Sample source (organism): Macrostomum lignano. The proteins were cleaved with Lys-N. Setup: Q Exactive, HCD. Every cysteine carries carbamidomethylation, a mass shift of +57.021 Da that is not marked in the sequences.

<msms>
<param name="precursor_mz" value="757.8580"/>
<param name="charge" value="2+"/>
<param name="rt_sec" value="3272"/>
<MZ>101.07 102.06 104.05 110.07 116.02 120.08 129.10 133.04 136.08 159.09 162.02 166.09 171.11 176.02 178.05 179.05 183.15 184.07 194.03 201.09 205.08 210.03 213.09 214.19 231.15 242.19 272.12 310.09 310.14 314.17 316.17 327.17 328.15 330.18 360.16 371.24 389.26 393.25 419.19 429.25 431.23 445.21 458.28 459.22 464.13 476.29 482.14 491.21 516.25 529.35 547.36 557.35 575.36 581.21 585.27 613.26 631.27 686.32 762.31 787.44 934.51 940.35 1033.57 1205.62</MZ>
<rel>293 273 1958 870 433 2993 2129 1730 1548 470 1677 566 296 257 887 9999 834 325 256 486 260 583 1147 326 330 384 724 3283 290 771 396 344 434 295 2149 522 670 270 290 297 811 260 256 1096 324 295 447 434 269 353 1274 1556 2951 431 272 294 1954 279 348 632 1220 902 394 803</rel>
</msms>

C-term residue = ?
Cysteine, i.e. C.

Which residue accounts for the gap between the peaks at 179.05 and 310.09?
Between the peaks lies a gap of 131.04, matching methionine (M), for which the residue mass is 131.04.

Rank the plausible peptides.
KLFSVPDFVGDMC (99%)

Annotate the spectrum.
immonium M	104.05
immonium F	120.08
immonium C(cam)	133.04
y1	179.05
internal PD	213.09
a2	214.19
b2	242.19
internal VGD	272.12
y2	310.09
internal PDF	360.16
b3-H2O	371.24
b3	389.26
internal DFVG	419.19
internal FSVP	431.23
b4-H2O	458.28
internal VPDF	459.22
y4-H2O	464.13
b4	476.29
y4	482.14
internal PDFVG	516.25
a5	547.36
b5-H2O	557.35
b5	575.36
y5	581.21
internal PDFVGD	631.27
b7	787.44
b8	934.51
y8	940.35
b9	1033.57
b11	1205.62

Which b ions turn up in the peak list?
b2, b3, b4, b5, b7, b8, b9 and b11.

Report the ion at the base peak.
You are looking at y1 at m/z 179.05, which corresponds to the last residue (C), charge 1+.

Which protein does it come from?
Major vault protein (A0A1I8HNY0), residues 596 to 608 (shared; other genes: 5).

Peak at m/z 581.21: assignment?
The ion observed at m/z 581.21 is y5. It represents the last 5 residues (VGDMC), charge 1+.